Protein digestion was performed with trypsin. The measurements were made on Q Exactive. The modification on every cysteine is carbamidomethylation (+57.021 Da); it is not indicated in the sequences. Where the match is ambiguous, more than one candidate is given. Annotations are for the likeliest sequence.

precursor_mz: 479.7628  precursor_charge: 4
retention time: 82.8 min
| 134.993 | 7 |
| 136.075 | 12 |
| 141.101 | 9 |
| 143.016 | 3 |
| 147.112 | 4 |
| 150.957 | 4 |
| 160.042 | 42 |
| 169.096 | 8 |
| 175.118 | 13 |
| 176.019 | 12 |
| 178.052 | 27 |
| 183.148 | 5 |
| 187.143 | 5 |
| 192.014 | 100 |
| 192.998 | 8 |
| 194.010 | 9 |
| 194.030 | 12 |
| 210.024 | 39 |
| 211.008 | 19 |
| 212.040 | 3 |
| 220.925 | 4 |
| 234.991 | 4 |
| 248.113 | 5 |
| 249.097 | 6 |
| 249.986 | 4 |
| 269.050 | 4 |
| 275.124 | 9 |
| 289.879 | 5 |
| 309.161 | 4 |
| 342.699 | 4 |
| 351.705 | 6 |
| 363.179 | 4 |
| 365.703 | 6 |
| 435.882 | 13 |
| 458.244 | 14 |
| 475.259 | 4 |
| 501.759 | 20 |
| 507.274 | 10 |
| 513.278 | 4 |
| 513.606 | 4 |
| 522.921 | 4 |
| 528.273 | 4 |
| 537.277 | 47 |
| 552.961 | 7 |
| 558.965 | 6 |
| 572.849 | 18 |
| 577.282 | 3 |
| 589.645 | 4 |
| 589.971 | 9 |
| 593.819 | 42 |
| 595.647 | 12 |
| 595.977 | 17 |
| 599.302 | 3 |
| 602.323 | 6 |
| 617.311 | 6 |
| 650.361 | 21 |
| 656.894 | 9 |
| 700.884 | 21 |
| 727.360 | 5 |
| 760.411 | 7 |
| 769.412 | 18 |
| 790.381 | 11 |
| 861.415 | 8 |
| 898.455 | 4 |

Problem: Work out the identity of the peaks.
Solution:
- y1, 175.118
- b5²⁺, 309.161
- y3, 363.179
- b6²⁺, 365.703
- y8²⁺, 458.244
- prec-H2O⁴⁺, 475.259
- y9²⁺, 501.759
- y14³⁺, 513.278
- y10-H2O²⁺, 528.273
- y10²⁺, 537.277
- y15³⁺, 558.965
- y11²⁺, 593.819
- b5-H2O, 599.302
- b5, 617.311
- y12²⁺, 650.361
- y13²⁺, 700.884
- y14-H2O²⁺, 760.411
- y14²⁺, 769.412
- y8-NH3, 898.455

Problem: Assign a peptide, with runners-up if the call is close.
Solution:
1) IQHHTLLASPVRAEMGR - 99%

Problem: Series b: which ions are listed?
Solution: b5 and b6.

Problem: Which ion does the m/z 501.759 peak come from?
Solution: What appears at m/z 501.759 is y9²⁺, namely the last 9 residues (SPVRAEMGR), charge 2+.